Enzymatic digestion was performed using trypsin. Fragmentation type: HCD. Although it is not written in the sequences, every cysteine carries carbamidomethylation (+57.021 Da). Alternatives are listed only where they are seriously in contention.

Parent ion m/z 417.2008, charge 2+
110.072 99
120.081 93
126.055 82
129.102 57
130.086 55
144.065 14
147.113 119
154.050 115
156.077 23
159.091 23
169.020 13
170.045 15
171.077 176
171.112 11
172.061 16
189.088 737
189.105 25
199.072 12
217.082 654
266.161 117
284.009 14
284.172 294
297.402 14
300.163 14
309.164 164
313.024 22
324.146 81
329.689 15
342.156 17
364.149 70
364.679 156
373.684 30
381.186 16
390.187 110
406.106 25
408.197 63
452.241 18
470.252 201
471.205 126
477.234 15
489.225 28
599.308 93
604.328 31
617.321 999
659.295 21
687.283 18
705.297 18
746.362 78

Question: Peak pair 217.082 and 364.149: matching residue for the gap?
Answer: Delta = 147.067; match: phenylalanine (F) (residue mass 147.068).

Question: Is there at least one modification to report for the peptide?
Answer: No modification to report.

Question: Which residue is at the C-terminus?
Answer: Lysine, i.e. K.

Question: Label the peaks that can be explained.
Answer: {"y4": 617.321, "a2": 189.088, "b2": 217.082, "y2": 284.172, "y3": 470.252, "y4^2": 309.164, "y5-H2O^2": 364.679, "y1": 147.113, "y2-H2O": 266.161, "imm. H": 110.072, "imm. F": 120.081, "y4-H2O": 599.308, "WH internal": 324.146, "y5": 746.362, "b3": 364.149, "parent-H2O^2": 408.197, "y1-H2O": 129.102, "y1-NH3": 130.086, "y5^2": 373.684, "imm. W": 159.091, "a5": 659.295, "b5": 687.283, "y3-H2O": 452.241, "b2-H2O": 199.072}

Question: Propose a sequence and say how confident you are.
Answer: SEFWHK
Assignment confidence: near certain
Close rivals: none

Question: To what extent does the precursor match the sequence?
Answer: Theoretical m/z = 417.2007, thus error = +0.3 ppm.